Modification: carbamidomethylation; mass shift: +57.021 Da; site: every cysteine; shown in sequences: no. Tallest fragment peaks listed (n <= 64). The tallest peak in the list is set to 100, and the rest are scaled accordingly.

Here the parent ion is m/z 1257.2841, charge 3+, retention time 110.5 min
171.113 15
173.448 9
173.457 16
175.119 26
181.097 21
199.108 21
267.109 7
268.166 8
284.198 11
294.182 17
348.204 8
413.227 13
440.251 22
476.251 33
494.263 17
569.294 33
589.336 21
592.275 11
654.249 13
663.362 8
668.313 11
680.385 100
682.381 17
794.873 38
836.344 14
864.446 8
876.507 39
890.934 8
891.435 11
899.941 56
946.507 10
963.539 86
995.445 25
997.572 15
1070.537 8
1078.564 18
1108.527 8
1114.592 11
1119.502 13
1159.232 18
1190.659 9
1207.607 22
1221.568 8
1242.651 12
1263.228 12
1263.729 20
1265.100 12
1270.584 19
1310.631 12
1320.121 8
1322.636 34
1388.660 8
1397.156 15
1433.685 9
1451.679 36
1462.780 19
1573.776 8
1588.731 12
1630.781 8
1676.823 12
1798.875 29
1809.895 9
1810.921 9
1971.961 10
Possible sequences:
#1 (-17.03)-QAIPTIQEIHQSDADLLDPLHEDEDSPVPGLTHR (99%)
PTMs: cyclisation to pyroglutamate on the N-terminus
Formula: C163H253N45O58
Theoretical neutral mass: 3768.8231 Da
Precursor mass error: +2.0 ppm
Intensity explained: 73%
Bond coverage: 17 of 33
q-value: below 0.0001
Species: Fusobacterium nucleatum
Observed mass: 3768.830 Da
Ions assigned: 171.113 -> int(GL), 175.119 -> y1, 181.097 -> int(PT-H2O), 199.108 -> int(PT), 267.109 -> int(HE), 268.166 -> a3, 294.182 -> int(PVP), 348.204 -> int(PLH), 413.227 -> y3, 440.251 -> int(PTIQ), 476.251 -> b5-H2O, 494.263 -> b5, 569.294 -> int(PTIQE), 589.336 -> b6-H2O, 592.275 -> int(PLHED), 663.362 -> y6-NH3, 680.385 -> y6, 682.381 -> int(PTIQEI), 794.873 -> y14++, 864.446 -> b8, 876.507 -> y8, 890.934 -> y16-H2O++, 891.435 -> y16-NH3++, 899.941 -> y16++, 946.507 -> y9-NH3, 963.539 -> y9, 1070.537 -> y19++, 1078.564 -> y10, 1114.592 -> b10, 1207.607 -> y11, 1242.651 -> b11, 1320.121 -> y24-NH3++, 1322.636 -> y12, 1397.156 -> y25++, 1451.679 -> y13, 1588.731 -> y14, 1630.781 -> b15, 1798.875 -> y16, 1971.961 -> b18

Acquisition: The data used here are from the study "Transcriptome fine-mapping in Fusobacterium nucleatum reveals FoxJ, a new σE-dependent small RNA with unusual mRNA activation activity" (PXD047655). Sample organism: Fusobacterium nucleatum subsp. nucleatum ATCC 23726. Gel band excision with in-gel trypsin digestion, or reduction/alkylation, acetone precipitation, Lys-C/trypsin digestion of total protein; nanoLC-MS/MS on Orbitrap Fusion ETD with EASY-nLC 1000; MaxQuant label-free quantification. Experimental condition: strain: ATCC 23726; material: cells; genome: NZ_CP028109.1. The proteins underwent trypsin digestion. Run on Orbitrap Fusion, fragmented with HCD.